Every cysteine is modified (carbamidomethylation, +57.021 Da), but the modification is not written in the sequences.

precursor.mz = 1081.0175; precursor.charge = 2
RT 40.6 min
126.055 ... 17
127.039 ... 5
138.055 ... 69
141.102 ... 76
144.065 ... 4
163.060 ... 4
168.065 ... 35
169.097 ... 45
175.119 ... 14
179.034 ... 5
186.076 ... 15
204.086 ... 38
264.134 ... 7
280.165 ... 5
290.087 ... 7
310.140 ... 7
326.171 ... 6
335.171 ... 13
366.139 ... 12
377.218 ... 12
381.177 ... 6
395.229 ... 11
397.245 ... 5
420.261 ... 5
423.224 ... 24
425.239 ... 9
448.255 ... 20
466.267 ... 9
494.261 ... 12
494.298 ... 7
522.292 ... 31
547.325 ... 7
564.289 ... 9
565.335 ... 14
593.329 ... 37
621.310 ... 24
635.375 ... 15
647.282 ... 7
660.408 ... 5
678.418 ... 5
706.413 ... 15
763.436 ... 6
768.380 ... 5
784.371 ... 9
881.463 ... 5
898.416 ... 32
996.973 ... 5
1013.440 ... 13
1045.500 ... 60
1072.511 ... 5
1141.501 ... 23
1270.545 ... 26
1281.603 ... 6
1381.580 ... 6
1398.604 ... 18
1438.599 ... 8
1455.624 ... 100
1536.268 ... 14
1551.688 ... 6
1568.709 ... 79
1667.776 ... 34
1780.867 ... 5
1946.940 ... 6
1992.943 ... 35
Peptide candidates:
#1 APPS(fo)IVLGQEQDNYGGGFQR, probability 85%
Modified residues: formylation on S4; Theoretical neutral mass: 2160.0236 Da; Error: -1.5 ppm; Bonds covered: 15 of 19; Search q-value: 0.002; From protein: Serum amyloid P-component (Apcs, P12246); Position in protein: 147-166; Precursor neutral mass: 2160.020 Da; Order not fixed by the main ion series: P3-S4, G16-Q19
Ion assignments:
126.055 ... 17 "n/a"
127.039 ... 5 "n/a"
138.055 ... 69 "n/a"
141.102 ... 76 "a2"
144.065 ... 4 "n/a"
163.060 ... 4 "n/a"
168.065 ... 35 "n/a"
169.097 ... 45 "b2"
175.119 ... 14 "y1"
179.034 ... 5 "n/a"
186.076 ... 15 "n/a"
204.086 ... 38 "n/a"
264.134 ... 7 "n/a"
280.165 ... 5 "n/a"
290.087 ... 7 "n/a"
310.140 ... 7 "internal PPS(fo)"
326.171 ... 6 "internal PS(fo)I"
335.171 ... 13 "n/a"
366.139 ... 12 "n/a"
377.218 ... 12 "n/a"
381.177 ... 6 "b4"
395.229 ... 11 "n/a"
397.245 ... 5 "n/a"
420.261 ... 5 "n/a"
423.224 ... 24 "internal PPS(fo)I"
425.239 ... 9 "internal PS(fo)IV"
448.255 ... 20 "n/a"
466.267 ... 9 "a5"
494.261 ... 12 "b5"
494.298 ... 7 "n/a"
522.292 ... 31 "internal PPS(fo)IV"
547.325 ... 7 "n/a"
564.289 ... 9 "y5"
565.335 ... 14 "a6"
593.329 ... 37 "b6"
621.310 ... 24 "y6"
635.375 ... 15 "internal PPS(fo)IVL"
647.282 ... 7 "n/a"
660.408 ... 5 "n/a"
678.418 ... 5 "a7"
706.413 ... 15 "b7"
763.436 ... 6 "b8"
768.380 ... 5 "n/a"
784.371 ... 9 "y7"
881.463 ... 5 "n/a"
898.416 ... 32 "y8"
996.973 ... 5 "y18^2+"
1013.440 ... 13 "y9"
1045.500 ... 60 "y19^2+"
1072.511 ... 5 "precursor-NH3^2+"
1141.501 ... 23 "y10"
1270.545 ... 26 "y11"
1281.603 ... 6 "n/a"
1381.580 ... 6 "y12-NH3"
1398.604 ... 18 "y12"
1438.599 ... 8 "y13-NH3"
1455.624 ... 100 "y13"
1536.268 ... 14 "n/a"
1551.688 ... 6 "y14-NH3"
1568.709 ... 79 "y14"
1667.776 ... 34 "y15"
1780.867 ... 5 "y16"
1946.940 ... 6 "n/a"
1992.943 ... 35 "y18"

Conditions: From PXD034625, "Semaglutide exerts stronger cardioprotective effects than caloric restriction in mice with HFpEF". The analysed material came from Mus musculus. The sample: material: blood plasma. The peptides result from digestion with trypsin. Fragmented using HCD.